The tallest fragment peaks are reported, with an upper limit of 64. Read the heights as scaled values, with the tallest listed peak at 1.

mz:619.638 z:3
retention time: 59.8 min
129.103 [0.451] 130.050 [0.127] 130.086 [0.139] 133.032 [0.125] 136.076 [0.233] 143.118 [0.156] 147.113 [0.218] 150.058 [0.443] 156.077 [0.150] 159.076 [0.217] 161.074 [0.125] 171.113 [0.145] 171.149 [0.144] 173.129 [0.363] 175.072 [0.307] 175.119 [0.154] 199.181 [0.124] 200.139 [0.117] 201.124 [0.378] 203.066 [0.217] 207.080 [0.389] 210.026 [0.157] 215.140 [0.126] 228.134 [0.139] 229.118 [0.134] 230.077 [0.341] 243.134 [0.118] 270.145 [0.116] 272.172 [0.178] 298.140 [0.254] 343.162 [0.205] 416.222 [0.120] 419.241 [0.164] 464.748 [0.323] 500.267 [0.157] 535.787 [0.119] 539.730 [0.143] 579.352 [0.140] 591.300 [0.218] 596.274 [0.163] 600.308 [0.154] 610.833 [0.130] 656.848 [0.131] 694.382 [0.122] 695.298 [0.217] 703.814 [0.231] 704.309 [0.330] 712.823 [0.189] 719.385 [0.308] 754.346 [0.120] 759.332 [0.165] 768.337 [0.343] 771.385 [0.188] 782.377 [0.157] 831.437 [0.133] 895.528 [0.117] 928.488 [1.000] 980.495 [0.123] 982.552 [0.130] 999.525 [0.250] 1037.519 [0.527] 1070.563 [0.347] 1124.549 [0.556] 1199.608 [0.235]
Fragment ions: 147.113 = y1 +K, 579.352 = y5, 694.382 = y6 +D, 831.437 = y7 +H, 416.222 = y7(2+), 928.488 = y8 +P, 464.748 = y8(2+), 999.525 = y9 +A, 500.267 = y9(2+), 1070.563 = y10 +A, 535.787 = y10(2+), 1199.608 = y11 +E, 600.308 = y11(2+), 656.848 = y12(2+) +L, 771.385 = y14(2+) +DN, 203.066 = b2 +DS, 129.103 = y1-H2O, 130.086 = y1-NH3, 591.300 = y11-H2O(2+), 298.140 = b3-H2O, 175.072 = a2, 343.162 = int. IDN, 136.076 = imm. Y
ID: DSIDNLEAAPHDIGYVK
Conf.: 99%
Chemical formula: C81H125N21O29
Calculated monoisotopic mass: 1855.8952 Da
Source protein: N-acetyl-D-glucosamine kinase (NAGK, Q9UJ70)

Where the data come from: The sample derives from Homo sapiens. The sample: material: lung tissue; clinical group: lung adenocarcinoma tumor; method: nanoLC-MS/MS, Q Exactive Plus, data-dependent, label-free. The experiment used HCD for fragmentation.